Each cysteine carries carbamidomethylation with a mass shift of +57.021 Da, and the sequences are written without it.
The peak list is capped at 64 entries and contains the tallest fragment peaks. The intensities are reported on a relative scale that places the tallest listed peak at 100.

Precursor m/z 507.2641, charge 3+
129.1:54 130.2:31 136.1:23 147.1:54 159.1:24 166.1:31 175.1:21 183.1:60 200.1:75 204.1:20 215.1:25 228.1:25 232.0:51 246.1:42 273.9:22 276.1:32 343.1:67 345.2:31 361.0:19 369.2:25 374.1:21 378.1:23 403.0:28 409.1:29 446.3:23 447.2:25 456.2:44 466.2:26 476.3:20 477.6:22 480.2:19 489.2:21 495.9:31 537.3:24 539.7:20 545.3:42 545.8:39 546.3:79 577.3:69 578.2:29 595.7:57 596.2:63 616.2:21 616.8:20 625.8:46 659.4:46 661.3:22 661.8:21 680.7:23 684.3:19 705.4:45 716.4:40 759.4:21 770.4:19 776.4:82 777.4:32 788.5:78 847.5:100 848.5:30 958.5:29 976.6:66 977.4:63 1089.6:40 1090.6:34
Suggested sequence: AQACLEAAKTLSEK (confidence 99%)
Chemical formula: C63H110N18O23S
Mass error: -0.5 ppm
Intensity explained: 43%
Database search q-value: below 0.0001
Protein match: Phycocyanin, alpha subunit (Tery_5048, Q10UW8)
Neutral mass: 1518.770 Da
Stretches of unproven order: A1-Q2, L11-S12
Peak identities: 147.1 = y1 +K, 276.1 = y2 +E, 476.3 = y4 +LS, 577.3 = y5 +T, 705.4 = y6 +K, 776.4 = y7 +A, 847.5 = y8 +A, 976.6 = y9 +E, 489.2 = y9(2+), 1089.6 = y10 +L, 545.3 = y10(2+), 625.8 = y11(2+) +C, 661.3 = y12(2+) +A, 200.1 = b2 +AQ, 136.1 = b3(2+) +A, 129.1 = y1-18, 759.4 = y7-17, 958.5 = y9-18, 183.1 = b2-17, 578.2 = y5 iso1, 777.4 = y7 iso1, 848.5 = y8 iso1, 1090.6 = y10 iso1

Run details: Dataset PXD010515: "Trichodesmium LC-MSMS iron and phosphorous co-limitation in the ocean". Sample origin: Trichodesmium erythraeum IMS101. Experimental condition: strain: IMS101. Proteins were cut into peptides with trypsin. Instrument: Orbitrap Fusion. The fragment scans are low resolution (about ±0.5 m/z).